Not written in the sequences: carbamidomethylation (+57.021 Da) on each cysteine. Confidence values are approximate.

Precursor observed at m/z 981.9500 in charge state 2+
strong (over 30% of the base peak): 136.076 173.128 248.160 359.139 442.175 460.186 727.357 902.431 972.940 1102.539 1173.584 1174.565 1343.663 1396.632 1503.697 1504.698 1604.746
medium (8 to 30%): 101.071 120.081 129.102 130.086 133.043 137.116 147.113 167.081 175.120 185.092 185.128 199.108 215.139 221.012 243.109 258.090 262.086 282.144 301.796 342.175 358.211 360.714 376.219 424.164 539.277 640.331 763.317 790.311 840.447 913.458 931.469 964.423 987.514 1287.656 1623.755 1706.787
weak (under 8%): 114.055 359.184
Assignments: 101.071: immonium Q, 120.081: immonium F, 129.102: y1-H2O+, 130.086: y1-NH3+, 133.043: a1+, 136.076: immonium Y, 147.113: y1+, 185.128: int IA, 199.108: int PT, 248.160: y2+, 258.090: b2+, 262.086: int TC, 358.211: y3-H2O+, 359.139: b3+, 376.219: y3+, 442.175: b4-H2O+, 460.186: b4+, 539.277: y4+, 640.331: y5+, 727.357: y6+, 790.311: b7+, 840.447: y7+, 972.940: prec-H2O++, 987.514: y8+, 1102.539: y9+, 1173.584: y10+, 1343.663: y12+, 1503.697: y13+, 1504.698: y13+ isotope, 1604.746: y14+
Call: CPTTCGIADFLSTYQTK
ID confidence: 99%
Error: -0.4 ppm | Explained intensity: 70% | Cleavages seen: 14 of 16 | Taxon: Homo sapiens | Observed mass: 1961.885 Da | Order taken from the database: C1-P2, G6-I7

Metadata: The sample originates from Homo sapiens. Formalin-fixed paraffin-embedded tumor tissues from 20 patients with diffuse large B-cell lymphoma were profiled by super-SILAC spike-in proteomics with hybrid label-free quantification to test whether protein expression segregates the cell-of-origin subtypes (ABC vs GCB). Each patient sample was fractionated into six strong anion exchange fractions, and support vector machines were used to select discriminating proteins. Sample conditions: material: formalin-fixed paraffin-embedded tumor tissue; clinical group: diffuse large B-cell lymphoma; mixed: patient tumor and super-SILAC cell line standard; extract: tryptic peptides, strong anion exchange fractionation. How were the ions fragmented? By HCD.